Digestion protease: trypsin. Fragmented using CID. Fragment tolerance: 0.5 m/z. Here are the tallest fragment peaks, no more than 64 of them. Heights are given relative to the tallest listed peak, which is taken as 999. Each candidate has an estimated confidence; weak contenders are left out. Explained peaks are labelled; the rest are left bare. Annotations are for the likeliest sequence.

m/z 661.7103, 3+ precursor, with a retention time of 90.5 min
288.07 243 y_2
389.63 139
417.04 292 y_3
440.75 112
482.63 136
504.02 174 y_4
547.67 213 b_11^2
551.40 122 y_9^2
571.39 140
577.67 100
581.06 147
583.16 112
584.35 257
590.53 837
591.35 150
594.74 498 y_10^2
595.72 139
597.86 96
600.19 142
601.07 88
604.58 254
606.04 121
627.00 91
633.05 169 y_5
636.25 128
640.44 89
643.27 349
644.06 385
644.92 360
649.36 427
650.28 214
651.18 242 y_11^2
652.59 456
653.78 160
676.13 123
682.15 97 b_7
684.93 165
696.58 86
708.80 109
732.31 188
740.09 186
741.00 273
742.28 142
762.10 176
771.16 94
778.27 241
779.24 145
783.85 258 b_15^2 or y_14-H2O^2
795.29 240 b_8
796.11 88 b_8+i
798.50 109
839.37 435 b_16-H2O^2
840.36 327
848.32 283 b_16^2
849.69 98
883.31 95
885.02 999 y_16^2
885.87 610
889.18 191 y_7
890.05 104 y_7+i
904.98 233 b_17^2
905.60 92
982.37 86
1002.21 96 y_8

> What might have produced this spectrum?
LTPSGLLLSVLQQESEIR
P(correct): 0.99

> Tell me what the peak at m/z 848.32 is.
m/z 848.32 represents b_16^2, namely the first 16 residues (LTPSGLLLSVLQQESE), charge 2+.

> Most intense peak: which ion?
The ion observed at m/z 885.02 is y_16^2. It represents the last 16 residues (PSGLLLSVLQQESEIR), charge 2+.